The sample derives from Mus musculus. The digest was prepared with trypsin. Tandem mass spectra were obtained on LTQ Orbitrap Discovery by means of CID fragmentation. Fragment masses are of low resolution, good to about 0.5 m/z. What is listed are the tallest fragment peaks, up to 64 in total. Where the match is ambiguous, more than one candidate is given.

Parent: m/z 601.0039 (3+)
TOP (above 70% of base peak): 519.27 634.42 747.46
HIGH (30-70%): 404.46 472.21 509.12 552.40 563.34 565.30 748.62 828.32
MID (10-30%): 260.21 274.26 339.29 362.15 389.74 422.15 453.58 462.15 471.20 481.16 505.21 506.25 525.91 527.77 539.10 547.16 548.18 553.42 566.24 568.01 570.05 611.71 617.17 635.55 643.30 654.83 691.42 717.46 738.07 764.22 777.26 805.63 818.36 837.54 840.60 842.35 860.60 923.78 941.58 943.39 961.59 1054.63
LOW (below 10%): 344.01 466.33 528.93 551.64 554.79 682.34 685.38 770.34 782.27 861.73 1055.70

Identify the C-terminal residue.
K = lysine.

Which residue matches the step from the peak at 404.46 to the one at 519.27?
Taking the difference yields 114.81, in agreement with aspartate (D), residue mass 115.03.

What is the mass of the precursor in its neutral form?
1799.990 Da, the result of (m/z minus 1.00728) times 3.

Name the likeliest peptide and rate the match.
NPRLVPYTLLDDRTK (0.99)

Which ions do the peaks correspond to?
b6^2 339.29, y3 404.46, b4 or y8^2 481.16, y4 519.27, b9^2 527.77, b14^3 or a5 552.40, y10^2 611.71, y5 634.42, y5+i 635.55, y12^2 717.46, y6 747.46, y6+i 748.62, b14^2 828.32, b7 840.60, y7 860.60, y7+i 861.73, b8 941.58, y8 961.59, b9 1054.63, b9+i 1055.70

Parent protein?
Ryanodine receptor 2 (Ryr2, E9Q401), residues 1029 to 1043.

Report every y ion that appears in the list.
y3, y4, y5, y6, y7, y8, y10 and y12.

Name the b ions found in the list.
b6, b7, b8, b9 and b14.